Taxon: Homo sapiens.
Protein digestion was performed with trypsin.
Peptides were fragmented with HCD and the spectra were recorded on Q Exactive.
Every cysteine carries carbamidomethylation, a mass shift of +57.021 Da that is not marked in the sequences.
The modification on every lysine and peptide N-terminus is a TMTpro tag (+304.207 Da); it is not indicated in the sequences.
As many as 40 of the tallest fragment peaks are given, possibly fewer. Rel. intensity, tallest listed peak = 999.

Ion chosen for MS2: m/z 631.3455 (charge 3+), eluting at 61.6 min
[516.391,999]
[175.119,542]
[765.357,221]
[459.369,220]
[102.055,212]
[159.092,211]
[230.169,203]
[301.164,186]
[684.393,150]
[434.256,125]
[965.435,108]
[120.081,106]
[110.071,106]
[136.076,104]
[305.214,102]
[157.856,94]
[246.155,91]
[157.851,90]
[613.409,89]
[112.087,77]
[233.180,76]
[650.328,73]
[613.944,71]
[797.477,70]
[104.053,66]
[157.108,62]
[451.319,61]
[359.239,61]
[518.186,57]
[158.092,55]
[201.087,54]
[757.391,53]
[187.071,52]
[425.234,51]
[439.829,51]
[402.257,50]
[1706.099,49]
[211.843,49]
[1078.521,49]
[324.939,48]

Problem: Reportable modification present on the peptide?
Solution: None.

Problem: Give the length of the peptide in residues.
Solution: The peptide has 13 residues.

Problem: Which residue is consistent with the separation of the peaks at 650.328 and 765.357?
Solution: The match is aspartate (D): gap 115.029, residue mass 115.027.

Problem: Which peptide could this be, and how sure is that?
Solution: ESEDAELLWRLAR
Certainty: 0.99

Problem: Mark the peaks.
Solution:
ion	m/z
y1	175.119
y2	246.155
y3	359.239
b1	434.256
b3	650.328
b4	765.357
b6	965.435
b7	1078.521
y1-H2O	157.108
y1-NH3	158.092
y5-NH3	684.393
y6-NH3	797.477
E immonium	102.055
R-NH3 immonium	112.087
W immonium	159.092
cleaved tag	305.214

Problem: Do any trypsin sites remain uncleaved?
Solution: 1 missed, following R10.

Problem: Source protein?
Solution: Regulator of microtubule dynamics protein 1 (RMDN1, Q96DB5), residues 111 to 123.